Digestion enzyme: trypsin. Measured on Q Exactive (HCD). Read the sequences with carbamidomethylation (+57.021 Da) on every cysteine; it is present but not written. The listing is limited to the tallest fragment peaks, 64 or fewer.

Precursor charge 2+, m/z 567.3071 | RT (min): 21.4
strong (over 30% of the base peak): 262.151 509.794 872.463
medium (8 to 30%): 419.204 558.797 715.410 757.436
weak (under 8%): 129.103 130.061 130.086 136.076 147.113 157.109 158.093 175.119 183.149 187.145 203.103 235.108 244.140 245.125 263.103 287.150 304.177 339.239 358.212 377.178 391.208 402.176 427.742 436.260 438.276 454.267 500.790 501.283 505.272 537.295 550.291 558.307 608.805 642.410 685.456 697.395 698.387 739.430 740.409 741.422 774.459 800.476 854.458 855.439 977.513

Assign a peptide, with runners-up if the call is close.
DFRPLKDSR
How sure: 99%

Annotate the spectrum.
[(175.12, "y1"), (262.15, "y2"), (377.18, "y3"), (505.27, "y4"), (715.41, "y6"), (358.21, "y6++"), (436.26, "y7++"), (509.79, "y8++"), (263.10, "b2"), (419.20, "b3"), (757.44, "b6"), (872.46, "b7"), (157.11, "y1-H2O"), (158.09, "y1-NH3"), (244.14, "y2-H2O"), (245.13, "y2-NH3"), (697.40, "y6-H2O"), (698.39, "y6-NH3"), (427.74, "y7-NH3++"), (500.79, "y8-H2O++"), (501.28, "y8-NH3++"), (402.18, "b3-NH3"), (739.43, "b6-H2O"), (740.41, "b6-NH3"), (854.46, "b7-H2O"), (855.44, "b7-NH3"), (235.11, "a2"), (391.21, "a3"), (558.31, "precursor-H2O++"), (558.80, "precursor-NH3++"), (304.18, "internal FR"), (339.24, "internal PLK"), (454.27, "internal PLKD")]

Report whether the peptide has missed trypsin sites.
1, C-terminal to K6.

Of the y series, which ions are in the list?
y1, y2, y3, y4, y6, y7 and y8.

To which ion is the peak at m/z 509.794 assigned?
m/z 509.794 represents y8++, namely the last 8 residues (FRPLKDSR), charge 2+.

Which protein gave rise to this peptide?
Cell adhesion molecule 1 (CADM1, Q9BY67), residues 88 to 96.